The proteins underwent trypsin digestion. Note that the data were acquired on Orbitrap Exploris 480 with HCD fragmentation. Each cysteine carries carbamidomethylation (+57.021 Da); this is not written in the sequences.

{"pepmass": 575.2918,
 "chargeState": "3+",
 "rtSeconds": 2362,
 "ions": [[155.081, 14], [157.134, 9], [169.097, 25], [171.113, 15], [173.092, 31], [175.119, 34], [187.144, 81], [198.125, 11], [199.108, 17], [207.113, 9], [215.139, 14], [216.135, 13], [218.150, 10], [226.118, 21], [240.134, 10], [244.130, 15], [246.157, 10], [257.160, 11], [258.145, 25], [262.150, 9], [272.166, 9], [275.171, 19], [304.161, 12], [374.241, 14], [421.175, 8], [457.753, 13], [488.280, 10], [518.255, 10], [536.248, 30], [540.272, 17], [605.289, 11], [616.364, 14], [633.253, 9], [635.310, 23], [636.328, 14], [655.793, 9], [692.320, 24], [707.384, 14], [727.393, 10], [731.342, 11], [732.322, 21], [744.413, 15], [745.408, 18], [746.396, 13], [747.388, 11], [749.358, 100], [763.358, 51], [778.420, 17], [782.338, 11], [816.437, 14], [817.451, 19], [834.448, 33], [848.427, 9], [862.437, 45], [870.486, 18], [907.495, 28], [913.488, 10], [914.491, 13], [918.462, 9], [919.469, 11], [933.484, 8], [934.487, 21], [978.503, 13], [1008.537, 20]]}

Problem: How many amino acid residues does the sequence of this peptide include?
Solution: A total of 15 residues.

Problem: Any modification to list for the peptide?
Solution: None.

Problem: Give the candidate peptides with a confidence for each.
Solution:
1. RYSEVNIVASSQDQK	0.99

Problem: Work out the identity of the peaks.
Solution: 257.160 is y2-H2O | 258.145 is y2-NH3 | 275.171 is y2 | 518.255 is y4 | 536.248 is b4 | 605.289 is y5 | 635.310 is b5 | 692.320 is y6 | 731.342 is b6-H2O | 732.322 is b6-NH3 | 749.358 is b6 | 763.358 is y7 | 834.448 is a7 | 862.437 is b7